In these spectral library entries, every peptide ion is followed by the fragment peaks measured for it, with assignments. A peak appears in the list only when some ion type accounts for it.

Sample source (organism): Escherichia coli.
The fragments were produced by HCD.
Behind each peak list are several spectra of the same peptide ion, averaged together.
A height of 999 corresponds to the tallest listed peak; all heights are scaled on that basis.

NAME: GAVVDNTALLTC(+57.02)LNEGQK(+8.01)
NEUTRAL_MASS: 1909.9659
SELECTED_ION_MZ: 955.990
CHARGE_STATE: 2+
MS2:
298.210(999) <int(ALL)>, 228.133(820) <b3>,
137.116(656) <y1-18>, 101.071(551) <a2>,
583.291(360) <y5>, 340.206(347) <y3>,
129.066(290) <b2>, 469.248(261) <y4>,
155.126(244) <y1>, 856.403(235) <y7>,
1070.539(235) <y9>, 696.376(230) <y6>,
313.113(208) <int(DNT-18)>, 102.055(157) <E immonium>,
133.043(138) <C(cam) immonium>, 451.238(134) <y4-18>,
1183.620(133) <y10>, 266.160(128) <y2-17>,
200.139(126) <a3>, 331.124(122) <int(DNT)>
Certainty: 99%

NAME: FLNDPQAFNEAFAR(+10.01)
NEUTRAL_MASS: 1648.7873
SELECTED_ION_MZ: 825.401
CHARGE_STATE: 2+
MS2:
120.081(999) <F immonium>, 233.164(444) <a2>,
1160.569(443) <y10>, 935.458(258) <y8>,
185.127(254) <y1>, 226.118(219) <int(PQ)>,
864.421(195) <y7>, 474.269(149) <y4>,
213.086(147) <int(DP)>, 261.159(129) <b2>,
717.354(123) <y6>, 101.071(107) <Q immonium>,
297.155(107) <int(PQA)>, 185.092(100) <int(DP-28)>,
244.092(99) <int(NE)>, 256.164(89) <y2>,
1063.516(83) <y9>, 315.129(67) <int(NEA)>,
1046.492(63) <y9-17>, 228.134(57) <int(LN)>,
603.312(54) <y5>, 343.160(52) <int(LND)>,
198.123(51) <int(PQ-28)>, 403.232(49) <y3>,
230.077(48) <int(ND)>, 102.055(47) <E immonium>
Certainty: 99%

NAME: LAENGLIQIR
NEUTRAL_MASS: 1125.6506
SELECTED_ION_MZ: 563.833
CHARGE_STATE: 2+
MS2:
175.119(999) <y1>, 157.133(741) <a2>,
185.128(595) <b2>, 284.197(476) <int(GLI)>,
529.347(443) <y4>, 813.495(350) <y7>,
699.453(340) <y6>, 942.539(337) <y8>,
416.261(311) <y3>, 288.203(207) <y2>,
158.092(185) <y1-17>, 285.156(176) <int(NGL)>,
642.429(91) <y5>
Certainty: 99%

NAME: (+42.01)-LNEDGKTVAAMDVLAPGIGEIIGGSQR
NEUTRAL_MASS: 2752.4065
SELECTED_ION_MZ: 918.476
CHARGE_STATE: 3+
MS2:
1183.642(999) <y12>, 227.176(611) <int(II)>,
592.325(559) <y12^2+>, 644.297(523) <b12^2+>,
916.484(266) <y9>, 199.180(243) <int(II-28)>,
504.252(175) <y5>, 693.831(151) <b13^2+>,
1254.677(142) <y13>, 1287.584(130) <b12>,
617.335(128) <y6>, 175.119(112) <y1>,
627.843(112) <y13^2+>, 1086.590(90) <y11>,
454.232(76) <int(PGIGE)>, 447.229(71) <y4>,
187.071(70) <int(GE)>, 730.423(68) <y7>,
155.082(67) <int(PG)>, 859.466(65) <y8>,
521.264(64) <b10^2+>, 1386.651(58) <b13>,
104.053(55) <M immonium>, 899.453(54) <b8>,
389.145(52) <int(AAMD)>, 1029.560(52) <y10>,
970.488(50) <b9>, 567.319(49) <int(PGIGEI)>,
318.112(48) <int(AMD)>, 268.166(46) <int(PGI)>
Certainty: 95%

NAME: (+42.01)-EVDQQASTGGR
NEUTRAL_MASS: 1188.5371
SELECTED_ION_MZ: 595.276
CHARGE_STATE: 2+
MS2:
919.421(999) <y9>, 548.278(972) <y6>,
243.134(812) <a2>, 477.241(618) <y5>,
676.336(570) <y7>, 804.394(378) <y8>,
253.118(292) <b2-18>, 144.066(244) <a1>,
390.209(232) <y4>, 175.119(226) <y1>,
244.094(218) <int(DQ)>, 902.399(207) <y9-17>,
289.163(203) <y3>, 787.367(197) <y8-17>,
271.130(168) <b2>, 102.055(149) <E immonium>,
659.310(111) <y7-17>, 101.071(109) <Q immonium>,
393.696(98) <y8-18^2+>, 586.780(93) <prec-18^2+ isotope>,
368.146(92) <b3-18>, 586.272(86) <prec-18^2+>,
386.155(84) <b3>, 232.140(78) <y2>,
624.266(73) <b5-18>, 658.325(65) <y7-18>,
372.151(61) <int(DQQ)>, 642.274(53) <b5>,
257.123(52) <int(QQ)>, 496.206(52) <b4-18>
Certainty: 99%